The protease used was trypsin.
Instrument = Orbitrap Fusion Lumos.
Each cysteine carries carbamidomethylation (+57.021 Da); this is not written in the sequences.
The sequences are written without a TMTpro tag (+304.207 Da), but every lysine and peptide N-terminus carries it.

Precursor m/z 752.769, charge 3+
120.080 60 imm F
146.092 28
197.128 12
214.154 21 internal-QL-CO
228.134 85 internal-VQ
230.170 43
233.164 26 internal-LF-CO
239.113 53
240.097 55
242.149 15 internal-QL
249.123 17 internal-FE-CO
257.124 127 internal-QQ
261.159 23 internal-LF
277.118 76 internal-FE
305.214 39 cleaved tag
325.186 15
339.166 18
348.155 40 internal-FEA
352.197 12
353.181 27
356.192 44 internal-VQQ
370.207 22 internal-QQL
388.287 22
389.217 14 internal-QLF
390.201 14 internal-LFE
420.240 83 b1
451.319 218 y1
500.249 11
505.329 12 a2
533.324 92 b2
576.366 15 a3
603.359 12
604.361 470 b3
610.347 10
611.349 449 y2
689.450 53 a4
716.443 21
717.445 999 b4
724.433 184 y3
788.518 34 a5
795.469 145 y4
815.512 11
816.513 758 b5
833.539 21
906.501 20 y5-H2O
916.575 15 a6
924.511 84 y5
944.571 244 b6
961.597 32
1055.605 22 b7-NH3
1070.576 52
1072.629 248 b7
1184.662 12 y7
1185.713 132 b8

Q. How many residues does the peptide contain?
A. 14 residues long.

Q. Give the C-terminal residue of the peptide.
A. Lysine, i.e. K.

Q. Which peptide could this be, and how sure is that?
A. DIALVQQLFEALCK
Probability correct: 99%

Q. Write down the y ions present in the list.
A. y1, y2, y3, y4, y5 and y7.

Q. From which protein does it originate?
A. Proteasome adapter and scaffold protein ECM29 (Ecpas, Q6PDI5), residues 432 to 445.

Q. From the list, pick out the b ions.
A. b1, b2, b3, b4, b5, b6, b7 and b8.